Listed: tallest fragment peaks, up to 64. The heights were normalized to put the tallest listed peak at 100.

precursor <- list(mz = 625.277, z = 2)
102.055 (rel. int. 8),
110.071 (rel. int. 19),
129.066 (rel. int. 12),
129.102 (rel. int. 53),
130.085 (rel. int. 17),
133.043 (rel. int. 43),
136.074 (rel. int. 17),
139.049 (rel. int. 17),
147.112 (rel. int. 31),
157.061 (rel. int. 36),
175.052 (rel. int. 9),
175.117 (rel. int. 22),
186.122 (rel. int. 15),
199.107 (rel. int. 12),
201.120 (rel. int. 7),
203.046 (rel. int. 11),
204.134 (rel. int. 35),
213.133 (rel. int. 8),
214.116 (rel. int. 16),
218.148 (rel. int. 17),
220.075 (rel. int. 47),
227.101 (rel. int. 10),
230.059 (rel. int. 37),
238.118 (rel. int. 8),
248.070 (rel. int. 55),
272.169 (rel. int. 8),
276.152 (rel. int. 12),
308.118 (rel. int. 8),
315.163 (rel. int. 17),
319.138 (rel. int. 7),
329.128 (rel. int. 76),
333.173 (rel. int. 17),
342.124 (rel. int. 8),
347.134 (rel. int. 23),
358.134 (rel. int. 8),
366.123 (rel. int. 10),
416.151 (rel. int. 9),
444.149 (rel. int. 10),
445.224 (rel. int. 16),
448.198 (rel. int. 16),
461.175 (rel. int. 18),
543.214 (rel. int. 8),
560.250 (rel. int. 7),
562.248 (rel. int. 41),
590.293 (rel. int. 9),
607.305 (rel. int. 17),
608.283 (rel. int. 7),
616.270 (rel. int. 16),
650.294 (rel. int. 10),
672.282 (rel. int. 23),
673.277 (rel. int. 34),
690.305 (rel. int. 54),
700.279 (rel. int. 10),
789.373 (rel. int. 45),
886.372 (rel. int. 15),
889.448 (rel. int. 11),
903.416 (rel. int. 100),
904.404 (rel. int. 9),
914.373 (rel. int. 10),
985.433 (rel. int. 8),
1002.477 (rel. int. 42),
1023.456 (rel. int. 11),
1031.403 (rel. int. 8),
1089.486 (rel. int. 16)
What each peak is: imm E (102.055); y1-H2O+ (129.102); y1-NH3+ (130.085); a1+ (133.043); y1+ (147.112); y2-H2O+ (186.122); y2+ (204.134); a2+ (220.075); b2-H2O+ (230.059); b2+ (248.070); y3-H2O+ (315.163); a3+ (319.138); b3-H2O+ (329.128); y3+ (333.173); b3+ (347.134); int. QND (358.134); b4-NH3+ (444.149); y4+ (448.198); b4+ (461.175); b5-NH3+ (543.214); b5+ (560.250); y5+ (562.248); precursor-H2O++ (616.270); y6-NH3+ (673.277); y6+ (690.305); y7+ (789.373); y8+ (903.416); y9+ (1002.477)
Best candidate: C(cam)SVNVQNDEGK
P(correct): 99%
Mods: carbamidomethylation on C1
Molecular formula: C48H80N16O21S
Calculated mass: 1248.5405 Da
Intensity explained: 66%
Backbone bonds with an ion: 9 of 10
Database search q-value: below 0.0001
Protein match: Endothelial cell-selective adhesion molecule (Esam, Q925F2)
Location: 129-139
Taxon: Mus musculus
Measured neutral mass: 1248.539 Da
Residues the ladder does not order: C1-S2

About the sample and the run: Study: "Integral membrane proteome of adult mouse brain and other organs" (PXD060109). The sample was obtained from Mus musculus. Sample conditions: genotype: wild type; material: spleen; extract: integral membrane fraction (carbonate-extracted); time: adult. Digestion: trypsin.